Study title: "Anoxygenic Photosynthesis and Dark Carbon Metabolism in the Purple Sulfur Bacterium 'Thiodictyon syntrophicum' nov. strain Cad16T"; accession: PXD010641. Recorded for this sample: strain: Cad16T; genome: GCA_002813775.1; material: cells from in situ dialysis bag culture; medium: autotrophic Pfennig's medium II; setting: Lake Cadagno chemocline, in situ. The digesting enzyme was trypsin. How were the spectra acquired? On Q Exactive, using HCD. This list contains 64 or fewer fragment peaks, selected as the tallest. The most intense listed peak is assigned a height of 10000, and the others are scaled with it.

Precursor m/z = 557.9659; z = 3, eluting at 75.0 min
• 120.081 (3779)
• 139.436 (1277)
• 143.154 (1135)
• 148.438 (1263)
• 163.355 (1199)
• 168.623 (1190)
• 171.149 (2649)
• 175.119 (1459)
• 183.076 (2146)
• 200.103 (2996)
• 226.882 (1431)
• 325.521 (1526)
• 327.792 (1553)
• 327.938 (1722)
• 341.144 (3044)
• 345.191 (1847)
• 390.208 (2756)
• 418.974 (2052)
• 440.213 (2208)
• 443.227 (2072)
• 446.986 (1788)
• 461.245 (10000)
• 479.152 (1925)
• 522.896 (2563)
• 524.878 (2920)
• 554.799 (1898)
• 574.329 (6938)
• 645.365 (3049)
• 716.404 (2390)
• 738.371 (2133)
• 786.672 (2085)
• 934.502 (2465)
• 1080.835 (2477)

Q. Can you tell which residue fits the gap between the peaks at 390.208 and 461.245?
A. A gap of 71.037 fits alanine (A), residue mass 71.037.

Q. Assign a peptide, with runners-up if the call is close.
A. AQPQDVVFAAALASQR - high

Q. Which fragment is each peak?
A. y1 = 175.119 | y3 = 390.208 | y4 = 461.245 | y5 = 574.329 | y6 = 645.365 | y7 = 716.404 | y9 = 934.502 | b2 = 200.103 | b7 = 738.371 | b2-NH3 = 183.076 | int PQD = 341.144 | int PQDV = 440.213 | immonium F = 120.081

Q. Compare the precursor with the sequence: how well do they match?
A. The mass error is +1.1 ppm, as the calculated m/z is 557.9653.